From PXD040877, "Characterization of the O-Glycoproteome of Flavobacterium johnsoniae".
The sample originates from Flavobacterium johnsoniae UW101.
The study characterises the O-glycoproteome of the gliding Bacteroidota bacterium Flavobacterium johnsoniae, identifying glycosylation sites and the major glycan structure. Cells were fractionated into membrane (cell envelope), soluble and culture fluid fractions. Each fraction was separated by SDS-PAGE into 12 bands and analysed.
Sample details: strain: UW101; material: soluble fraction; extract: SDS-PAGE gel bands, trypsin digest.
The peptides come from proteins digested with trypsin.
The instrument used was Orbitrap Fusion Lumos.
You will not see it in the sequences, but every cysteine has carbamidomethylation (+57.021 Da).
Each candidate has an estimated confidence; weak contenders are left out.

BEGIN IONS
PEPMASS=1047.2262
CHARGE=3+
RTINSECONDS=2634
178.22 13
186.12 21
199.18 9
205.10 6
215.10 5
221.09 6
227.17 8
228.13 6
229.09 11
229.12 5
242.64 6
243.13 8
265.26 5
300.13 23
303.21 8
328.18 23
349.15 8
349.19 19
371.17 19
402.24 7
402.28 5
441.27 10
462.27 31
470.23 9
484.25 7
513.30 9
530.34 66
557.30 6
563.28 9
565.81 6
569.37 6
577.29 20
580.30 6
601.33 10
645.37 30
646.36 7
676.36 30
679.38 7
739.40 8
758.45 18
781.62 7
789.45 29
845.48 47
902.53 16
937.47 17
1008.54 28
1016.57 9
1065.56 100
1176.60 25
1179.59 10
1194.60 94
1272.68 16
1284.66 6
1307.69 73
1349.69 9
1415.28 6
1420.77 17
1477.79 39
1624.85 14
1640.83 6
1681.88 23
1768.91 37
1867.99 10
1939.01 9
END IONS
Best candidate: YGKIDVLINNAAVSGFGLLEGYSIDQVRK - very strong
Modifications: none
Chemical formula: C142H227N37O43
Explained intensity: 86%
Taxon: Flavobacterium johnsoniae
Measured neutral mass: 3138.657 Da
Order not fixed by the main ion series: Y1-G2, R28-K29
Ion assignments: GK internal at 186.12, LI-CO internal at 199.18, GF internal at 205.10, DV internal at 215.10, b2+ at 221.09, LI internal at 227.17, IN internal at 228.13, NN internal at 229.09, ID internal at 229.12, LE internal at 243.13, NNA internal at 300.13, y2+ at 303.21, IDV internal at 328.18, SGFG internal at 349.15, b3+ at 349.19, NNAA internal at 371.17, y3+ at 402.28, IDVL internal at 441.27, b4+ at 462.27, y4+ at 530.34, b10-NH3++ at 557.30, b10++ at 565.81, b5+ at 577.29, b11++ at 601.33, y5+ at 645.37, b6+ at 676.36, y13++ at 739.40, y6+ at 758.45, b7+ at 789.45, y7+ at 845.48, b8+ at 902.53, y8+ at 1008.54, b9+ at 1016.57, y9+ at 1065.56, y10-H2O+ at 1176.60, y10+ at 1194.60, y11+ at 1307.69, y12+ at 1420.77, y13+ at 1477.79, y14+ at 1624.85, y15+ at 1681.88, y16+ at 1768.91, y17+ at 1867.99, y18+ at 1939.01